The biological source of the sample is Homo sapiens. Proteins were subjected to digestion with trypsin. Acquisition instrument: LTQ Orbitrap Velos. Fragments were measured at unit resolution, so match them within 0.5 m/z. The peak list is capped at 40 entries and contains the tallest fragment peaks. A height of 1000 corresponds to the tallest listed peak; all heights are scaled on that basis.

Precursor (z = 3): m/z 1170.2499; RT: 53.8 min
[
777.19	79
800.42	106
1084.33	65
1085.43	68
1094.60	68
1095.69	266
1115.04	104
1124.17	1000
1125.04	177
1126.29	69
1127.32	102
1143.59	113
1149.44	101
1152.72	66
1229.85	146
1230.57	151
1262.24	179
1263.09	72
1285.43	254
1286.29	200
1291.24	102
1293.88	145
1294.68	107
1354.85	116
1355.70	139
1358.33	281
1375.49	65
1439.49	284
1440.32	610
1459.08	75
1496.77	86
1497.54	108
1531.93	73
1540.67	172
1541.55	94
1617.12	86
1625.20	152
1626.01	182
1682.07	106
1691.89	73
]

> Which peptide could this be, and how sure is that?
GGNSLSDYKQVLGPQC[Carbamidomethyl]LSYEVERQPGEQEIK
Confidence: very strong, 99%

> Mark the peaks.
777.19 (b8-NH3); 800.42 (y7); 1094.60 (y28+++); 1095.69 (y18++); 1115.04 (y19-H2O++); 1124.17 (y19++); 1149.44 (b11); 1230.57 (y21++); 1291.24 (b23++); 1358.33 (y23++); 1496.77 (b27++); 1497.54 (y25++); 1531.93 (y26-H2O++); 1540.67 (y26++); 1625.20 (b29++); 1682.07 (b30++); 1691.89 (y14)

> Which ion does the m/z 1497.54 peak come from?
Identity of m/z 1497.54: y25++ - the last 25 residues (DYKQVLGPQCLSYEVERQPGEQEIK), charge 2+.

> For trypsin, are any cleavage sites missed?
After K9 and R23; 2 in total.

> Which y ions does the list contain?
y7, y14, y18, y19, y21, y23, y25, y26 and y28.